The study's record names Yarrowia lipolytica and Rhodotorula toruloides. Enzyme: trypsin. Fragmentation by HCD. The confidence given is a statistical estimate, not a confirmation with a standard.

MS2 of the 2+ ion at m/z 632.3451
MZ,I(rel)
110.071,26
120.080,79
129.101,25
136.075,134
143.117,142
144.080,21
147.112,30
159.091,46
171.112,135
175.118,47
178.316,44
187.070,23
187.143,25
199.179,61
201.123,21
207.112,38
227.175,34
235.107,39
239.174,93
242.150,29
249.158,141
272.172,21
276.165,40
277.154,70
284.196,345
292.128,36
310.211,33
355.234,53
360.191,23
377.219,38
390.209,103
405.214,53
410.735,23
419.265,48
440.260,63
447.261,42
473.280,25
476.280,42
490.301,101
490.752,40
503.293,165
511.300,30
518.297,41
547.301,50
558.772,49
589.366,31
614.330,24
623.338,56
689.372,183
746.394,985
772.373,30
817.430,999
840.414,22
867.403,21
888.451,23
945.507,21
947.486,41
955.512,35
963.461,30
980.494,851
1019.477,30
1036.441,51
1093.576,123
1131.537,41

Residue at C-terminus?
Arginine, R.

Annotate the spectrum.
y1+ 175.118
y2+ 276.165
y3+ 390.209
y4+ 503.293
y5+ 689.372
y6+ 746.394
y7+ 817.430
y8+ 980.494
y8++ 490.752
y9+ 1093.576
b2+ 171.112
b3+ 284.196
b4+ 447.261
b5+ 518.297
y8-NH3+ 963.461
a2+ 143.117
a4+ 419.265
a5+ 490.301
precursor-H2O++ 623.338
internal-LL-CO 199.179
internal-YA-CO 207.112
internal-LL 227.175
internal-YA 235.107
internal-LY-CO 249.158
internal-LY 277.154
internal-YAG 292.128
internal-LYAG 405.214
immonium Y 136.075
immonium W 159.091

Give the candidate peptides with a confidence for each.
GLLYAGWLNTR
Confidence: 99%
Also possible: none

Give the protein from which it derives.
Alpha-mannosyltransferase, glycosyltransferase family 71 protein (Rt10032_c01g0054, A0A511K6W8, Rhodotorula toruloides), residues 348 to 358; it is shared, with other genes numbering 3.

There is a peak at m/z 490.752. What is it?
The peak at m/z 490.752 comes from y8++, that is, the last 8 residues (YAGWLNTR), charge 2+.

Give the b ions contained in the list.
b2, b3, b4 and b5.